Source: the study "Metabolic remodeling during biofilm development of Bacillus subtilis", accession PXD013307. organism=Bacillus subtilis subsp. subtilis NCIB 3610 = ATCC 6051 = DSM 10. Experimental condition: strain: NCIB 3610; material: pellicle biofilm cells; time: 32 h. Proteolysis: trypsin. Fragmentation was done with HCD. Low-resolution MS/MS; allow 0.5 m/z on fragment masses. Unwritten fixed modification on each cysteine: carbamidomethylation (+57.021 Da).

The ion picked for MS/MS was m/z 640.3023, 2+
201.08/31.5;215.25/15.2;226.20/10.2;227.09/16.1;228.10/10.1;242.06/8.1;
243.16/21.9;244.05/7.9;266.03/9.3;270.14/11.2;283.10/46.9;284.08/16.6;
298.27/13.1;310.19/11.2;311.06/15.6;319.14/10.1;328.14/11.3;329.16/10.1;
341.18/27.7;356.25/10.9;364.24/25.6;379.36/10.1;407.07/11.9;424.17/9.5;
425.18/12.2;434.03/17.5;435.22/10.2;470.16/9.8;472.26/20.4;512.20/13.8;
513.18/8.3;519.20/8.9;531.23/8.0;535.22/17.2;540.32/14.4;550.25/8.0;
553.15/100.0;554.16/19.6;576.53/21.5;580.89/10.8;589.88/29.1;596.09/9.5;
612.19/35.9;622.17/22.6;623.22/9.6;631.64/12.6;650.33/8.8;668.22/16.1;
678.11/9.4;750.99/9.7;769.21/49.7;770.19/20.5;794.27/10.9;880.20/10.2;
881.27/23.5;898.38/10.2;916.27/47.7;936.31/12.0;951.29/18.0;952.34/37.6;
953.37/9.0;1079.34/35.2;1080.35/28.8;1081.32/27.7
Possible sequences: {"SIYFTDPDGHK": "very high, 99%"}
Calculated mass: 1278.5881 Da; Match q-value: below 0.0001; Protein match: Metallothiol transferase FosB (fosB, O31817); Location: 104-114; Species: Bacillus subtilis; Residues the ladder does not order: S1-I2, P7-D8, H10-K11
Peak labels: 201.08 b(2) | 266.03 y(2)-H2O | 284.08 y(2) | 341.18 y(3) | 364.24 b(3) | 531.23 y(9)-H2O^2 | 540.32 y(9)^2 | 553.15 y(5) | 554.16 y(5) isotope | 612.19 b(5) | 668.22 y(6) | 769.21 y(7) | 770.19 y(7) isotope | 916.27 y(8) | 1079.34 y(9) | 1080.35 y(9) isotope